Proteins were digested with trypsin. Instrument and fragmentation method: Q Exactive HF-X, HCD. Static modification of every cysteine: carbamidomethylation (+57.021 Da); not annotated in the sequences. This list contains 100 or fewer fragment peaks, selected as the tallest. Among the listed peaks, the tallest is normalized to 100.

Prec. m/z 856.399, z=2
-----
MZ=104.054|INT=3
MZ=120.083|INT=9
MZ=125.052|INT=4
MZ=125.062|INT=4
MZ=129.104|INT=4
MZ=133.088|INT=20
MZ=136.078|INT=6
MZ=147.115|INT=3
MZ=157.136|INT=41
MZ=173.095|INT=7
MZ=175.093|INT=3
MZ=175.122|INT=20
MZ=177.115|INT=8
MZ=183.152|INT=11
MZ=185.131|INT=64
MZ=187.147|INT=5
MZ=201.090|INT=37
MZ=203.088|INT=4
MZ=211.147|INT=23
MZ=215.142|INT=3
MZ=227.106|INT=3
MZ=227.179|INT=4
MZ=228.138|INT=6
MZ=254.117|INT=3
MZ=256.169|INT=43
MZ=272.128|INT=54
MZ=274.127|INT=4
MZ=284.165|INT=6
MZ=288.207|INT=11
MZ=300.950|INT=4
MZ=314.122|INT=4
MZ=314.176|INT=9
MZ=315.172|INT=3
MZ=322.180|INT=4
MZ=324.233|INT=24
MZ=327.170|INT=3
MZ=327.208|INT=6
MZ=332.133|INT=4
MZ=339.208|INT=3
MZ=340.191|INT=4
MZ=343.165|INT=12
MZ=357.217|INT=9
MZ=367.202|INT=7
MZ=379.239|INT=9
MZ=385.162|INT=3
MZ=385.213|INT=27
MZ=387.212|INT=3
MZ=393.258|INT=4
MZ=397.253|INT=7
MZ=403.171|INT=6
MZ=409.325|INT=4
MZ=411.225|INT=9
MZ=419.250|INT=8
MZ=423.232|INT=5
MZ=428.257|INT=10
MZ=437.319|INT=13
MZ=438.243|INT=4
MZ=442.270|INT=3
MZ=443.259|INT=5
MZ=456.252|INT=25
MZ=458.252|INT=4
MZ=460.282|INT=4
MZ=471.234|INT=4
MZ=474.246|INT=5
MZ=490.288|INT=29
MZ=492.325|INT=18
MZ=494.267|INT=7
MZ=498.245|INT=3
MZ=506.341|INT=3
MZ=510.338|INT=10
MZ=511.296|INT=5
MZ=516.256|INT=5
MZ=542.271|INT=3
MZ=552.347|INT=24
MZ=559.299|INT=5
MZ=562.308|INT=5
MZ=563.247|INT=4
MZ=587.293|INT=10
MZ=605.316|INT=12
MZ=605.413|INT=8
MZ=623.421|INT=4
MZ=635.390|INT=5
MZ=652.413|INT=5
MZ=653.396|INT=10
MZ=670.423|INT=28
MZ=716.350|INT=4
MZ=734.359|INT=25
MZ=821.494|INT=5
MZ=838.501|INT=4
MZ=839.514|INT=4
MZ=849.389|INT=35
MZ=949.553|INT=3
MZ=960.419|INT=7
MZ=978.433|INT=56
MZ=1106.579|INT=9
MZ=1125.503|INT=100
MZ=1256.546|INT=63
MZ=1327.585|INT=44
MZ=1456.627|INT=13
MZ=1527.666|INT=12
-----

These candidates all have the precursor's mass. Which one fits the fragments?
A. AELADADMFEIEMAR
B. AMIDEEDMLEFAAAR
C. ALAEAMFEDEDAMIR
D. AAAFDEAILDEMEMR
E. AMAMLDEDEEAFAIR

The answer is C.

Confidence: almost certain, 99%
Explained peaks: imm M 104.054; imm F 120.083; a2 157.136; AE-CO internal 173.095; AM-CO internal 175.093; y1 175.122; b2 185.131; AE internal 201.090; AM internal 203.088; AEA-H2O internal 254.117; b3 256.169; AEA internal 272.128; y2 288.207; EAM-H2O internal 314.122; LAE internal 314.176; EAM internal 332.133; a4 357.217; b4-H2O 367.202; b4 385.213; AEAM internal 403.171; y3 419.250; a5 428.257; b5-H2O 438.243; b5 456.252; y4 490.288; a6 559.299; b6 587.293; y5 605.316; b7-H2O 716.350; b7 734.359; y7 849.389; b9-H2O 960.419; b9 978.433; y9 1125.503; y10 1256.546; y11 1327.585; y12 1456.627; y13 1527.666